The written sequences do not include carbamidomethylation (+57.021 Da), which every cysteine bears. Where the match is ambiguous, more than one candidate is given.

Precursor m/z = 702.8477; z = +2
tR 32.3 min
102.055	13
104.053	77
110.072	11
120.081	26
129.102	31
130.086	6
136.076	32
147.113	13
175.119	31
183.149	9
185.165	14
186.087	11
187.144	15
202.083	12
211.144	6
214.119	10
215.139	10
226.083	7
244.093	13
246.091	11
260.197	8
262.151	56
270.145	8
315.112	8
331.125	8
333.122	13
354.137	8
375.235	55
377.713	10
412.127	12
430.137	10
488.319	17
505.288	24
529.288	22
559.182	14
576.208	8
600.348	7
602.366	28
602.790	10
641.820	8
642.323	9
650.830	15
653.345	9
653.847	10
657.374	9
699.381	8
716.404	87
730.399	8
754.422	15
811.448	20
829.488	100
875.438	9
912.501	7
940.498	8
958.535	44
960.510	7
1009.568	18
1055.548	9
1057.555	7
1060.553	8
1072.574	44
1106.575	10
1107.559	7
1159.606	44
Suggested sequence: GGMSNELNNIISR (prob. 0.99)
Chemical formula: C56H97N19O21S; Calculated monoisotopic mass: 1403.6827 Da; Mass error: -1.3 ppm; Bonds covered: 10 of 12; Order taken from the database: G1-M3
Peaks accounted for:
- y7, 829.488
- y6, 716.404
- imm M, 104.053
- y2, 262.151
- y3, 375.235
- y9, 1072.574
- y10, 1159.606
- y8, 958.535
- y1, 175.119
- y5, 602.366
- y4, 488.319
- b6-NH3, 559.182
- internal NE, 244.093
- imm E, 102.055
- b4, 333.122
- internal SN, 202.083
- b3, 246.091
- b5-NH3, 430.137
- y9-NH3, 1055.548
- y6-NH3, 699.381
- b4-H2O, 315.112
- b6, 576.208
- internal SNE, 331.125
- internal NE-H2O, 226.083

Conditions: The sample material stems from Homo sapiens. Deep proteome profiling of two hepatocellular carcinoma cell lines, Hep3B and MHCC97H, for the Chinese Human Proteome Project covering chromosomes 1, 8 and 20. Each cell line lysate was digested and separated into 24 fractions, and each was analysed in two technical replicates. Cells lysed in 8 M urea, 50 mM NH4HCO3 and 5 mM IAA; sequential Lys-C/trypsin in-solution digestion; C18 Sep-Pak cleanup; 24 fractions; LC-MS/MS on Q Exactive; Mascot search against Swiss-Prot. Fragmented using HCD.